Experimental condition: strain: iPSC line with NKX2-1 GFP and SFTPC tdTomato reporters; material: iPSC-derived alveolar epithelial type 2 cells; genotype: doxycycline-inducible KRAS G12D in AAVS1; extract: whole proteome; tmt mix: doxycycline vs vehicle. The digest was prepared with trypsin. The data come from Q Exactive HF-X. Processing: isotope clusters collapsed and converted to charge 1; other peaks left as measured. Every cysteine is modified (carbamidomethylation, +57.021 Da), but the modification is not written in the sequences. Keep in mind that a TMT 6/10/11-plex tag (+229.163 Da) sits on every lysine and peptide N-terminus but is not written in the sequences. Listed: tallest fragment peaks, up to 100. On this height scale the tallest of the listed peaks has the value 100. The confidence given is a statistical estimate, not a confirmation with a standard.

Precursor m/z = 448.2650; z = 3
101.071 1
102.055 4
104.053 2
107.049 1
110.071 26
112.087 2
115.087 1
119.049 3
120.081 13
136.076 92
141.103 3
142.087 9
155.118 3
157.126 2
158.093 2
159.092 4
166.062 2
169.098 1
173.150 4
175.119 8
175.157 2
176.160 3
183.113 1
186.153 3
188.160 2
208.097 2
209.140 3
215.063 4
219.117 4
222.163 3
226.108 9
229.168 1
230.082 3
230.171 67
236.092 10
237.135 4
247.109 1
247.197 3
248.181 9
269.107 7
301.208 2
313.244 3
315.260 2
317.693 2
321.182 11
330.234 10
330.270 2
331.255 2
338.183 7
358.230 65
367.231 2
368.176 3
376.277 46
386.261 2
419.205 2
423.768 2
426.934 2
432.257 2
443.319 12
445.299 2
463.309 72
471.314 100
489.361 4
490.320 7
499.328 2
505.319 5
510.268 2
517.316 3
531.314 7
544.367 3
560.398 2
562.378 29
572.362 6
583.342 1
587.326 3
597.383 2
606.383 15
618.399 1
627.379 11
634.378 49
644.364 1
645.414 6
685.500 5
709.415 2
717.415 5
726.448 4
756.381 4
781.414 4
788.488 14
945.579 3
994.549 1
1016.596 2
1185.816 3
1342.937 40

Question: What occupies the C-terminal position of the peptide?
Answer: Lysine (K)

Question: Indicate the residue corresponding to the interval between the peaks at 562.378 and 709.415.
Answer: The separation is 147.037, consistent with methionine (M) with oxidation at residue mass 147.035.

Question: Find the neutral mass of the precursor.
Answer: 1341.773 Da, the result of (m/z minus 1.00728) times 3.

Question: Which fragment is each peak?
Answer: 101.071 = imm. Q, 104.053 = imm. M, 136.076 = imm. Y, 230.171 = whole tag, 330.234 = a1, 358.230 = b1, 376.277 = y1, 426.934 = prec-CH4SO^3+, 443.319 = a2, 445.299 = y2-H2O, 463.309 = y2, 471.314 = b2, 544.367 = y3-H2O, 562.378 = y3, 606.383 = a3, 634.378 = b3, 645.414 = y4-CH4SO, 709.415 = y4, 717.415 = b4-CH4SO, 781.414 = b4

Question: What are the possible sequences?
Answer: QLYM(ox)VSK 0.99